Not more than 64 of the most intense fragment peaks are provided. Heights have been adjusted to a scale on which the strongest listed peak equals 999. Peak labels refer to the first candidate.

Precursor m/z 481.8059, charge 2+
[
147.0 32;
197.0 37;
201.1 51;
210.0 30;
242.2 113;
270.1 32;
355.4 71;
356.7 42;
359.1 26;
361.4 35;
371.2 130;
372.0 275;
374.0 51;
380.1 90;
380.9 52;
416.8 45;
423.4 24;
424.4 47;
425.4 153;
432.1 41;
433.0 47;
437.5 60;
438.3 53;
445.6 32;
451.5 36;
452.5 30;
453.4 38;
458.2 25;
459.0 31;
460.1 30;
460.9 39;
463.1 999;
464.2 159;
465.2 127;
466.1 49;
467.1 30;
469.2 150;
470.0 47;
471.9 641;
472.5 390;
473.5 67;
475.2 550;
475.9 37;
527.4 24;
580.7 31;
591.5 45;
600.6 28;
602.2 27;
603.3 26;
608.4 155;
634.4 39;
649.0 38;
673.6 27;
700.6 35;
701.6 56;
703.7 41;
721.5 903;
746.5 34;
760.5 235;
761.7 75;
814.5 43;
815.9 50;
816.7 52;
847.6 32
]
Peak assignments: y5 608.4; y6 721.5; y7++ 425.4; b2 242.2; b3 355.4; b4 469.2; prec-H2O++ 472.5
Peptide call: LKINYALK
Estimated confidence: probable
Not ruled out: nothing close
Modified residues: none; Chemical formula: C46H79N11O11; Calculated monoisotopic mass: 961.5961 Da; Precursor error: +1.2 ppm; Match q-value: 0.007; Source protein: Uncharacterized protein (Tb10.61.3130, Q388M0); Location: 526-533; Protein's organism: Trypanosoma brucei; Stretches of unproven order: Y5-K8

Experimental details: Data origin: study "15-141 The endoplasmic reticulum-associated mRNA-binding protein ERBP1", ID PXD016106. Organism(s): Trypanosoma brucei. Experimental condition: material: bloodstream-form cells, affinity-purified protein complexes; extract: tandem affinity purification eluate. The digestion used trypsin. Instrument = LTQ Orbitrap; fragmentation = CID. Low-resolution MS/MS; allow 0.5 m/z on fragment masses.